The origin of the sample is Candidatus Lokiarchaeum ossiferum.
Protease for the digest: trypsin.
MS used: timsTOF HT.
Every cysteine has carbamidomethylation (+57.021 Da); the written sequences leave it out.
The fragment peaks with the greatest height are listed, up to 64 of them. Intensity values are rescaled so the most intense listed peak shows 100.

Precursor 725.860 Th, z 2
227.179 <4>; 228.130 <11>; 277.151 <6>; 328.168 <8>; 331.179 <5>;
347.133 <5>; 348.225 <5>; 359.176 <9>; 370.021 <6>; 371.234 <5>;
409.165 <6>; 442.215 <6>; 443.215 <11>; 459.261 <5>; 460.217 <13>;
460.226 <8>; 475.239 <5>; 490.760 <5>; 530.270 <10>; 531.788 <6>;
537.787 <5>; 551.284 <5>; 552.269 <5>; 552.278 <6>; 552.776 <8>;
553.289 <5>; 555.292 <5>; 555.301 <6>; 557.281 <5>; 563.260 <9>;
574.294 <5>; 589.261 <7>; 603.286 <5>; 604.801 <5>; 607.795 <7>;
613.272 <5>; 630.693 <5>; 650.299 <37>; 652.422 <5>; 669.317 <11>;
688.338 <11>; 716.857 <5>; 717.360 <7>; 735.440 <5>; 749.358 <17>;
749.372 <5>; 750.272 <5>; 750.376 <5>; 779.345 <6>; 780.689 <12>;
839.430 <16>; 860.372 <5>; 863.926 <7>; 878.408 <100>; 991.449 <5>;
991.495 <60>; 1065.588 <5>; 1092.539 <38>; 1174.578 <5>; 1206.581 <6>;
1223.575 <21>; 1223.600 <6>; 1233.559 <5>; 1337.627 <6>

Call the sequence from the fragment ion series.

For the precursor at m/z 725.860 in charge state 2+, the neutral mass is 1449.705 Da.

y ladder from the C-terminus, baseline water + proton = 19.018:
y? 563.260: +544.242 = residues left unassigned
y? 650.299: +87.039 = S
y? 749.372: +99.073 = V
y? 878.408: +129.036 = E
y? 991.495: +113.087 = L/I
y? 1092.539: +101.044 = T
y? 1223.575: +131.036 = M
y? 1337.627: +114.052 = N
Gap from the last y ion to MH+: 113.09 = L/I

b ions, from the N-terminus, starting at a proton (1.007):
b2 228.130: +227.123 = tentatively A + R, or L/I + N, or Q + V, order unknown
b3 359.176: +131.046 = M
b4 460.226: +101.050 = T

These singly charged ions give only part of the sequence: LNMTLEVS[544.242 Da]. L is written for L/I.

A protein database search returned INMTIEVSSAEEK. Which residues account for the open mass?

544.242 Da is SAEEK, whose residues add up to 544.249.
Calculated mass 1449.702 Da; observed 1449.705 Da.

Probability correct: 99%
Assigned peaks:
m/z 563.260: y5
m/z 650.299: y6
m/z 749.372: y7
m/z 878.408: y8
m/z 991.495: y9
m/z 1092.539: y10
m/z 1223.575: y11
m/z 1337.627: y12
m/z 669.317: y12++
m/z 228.130: b2
m/z 359.176: b3
m/z 460.226: b4
m/z 603.286: y11-H2O++
m/z 442.215: b4-H2O
m/z 555.292: b5-H2O
m/z 331.179: a3
m/z 716.857: prec-H2O++
m/z 717.360: prec-H2O++ 13C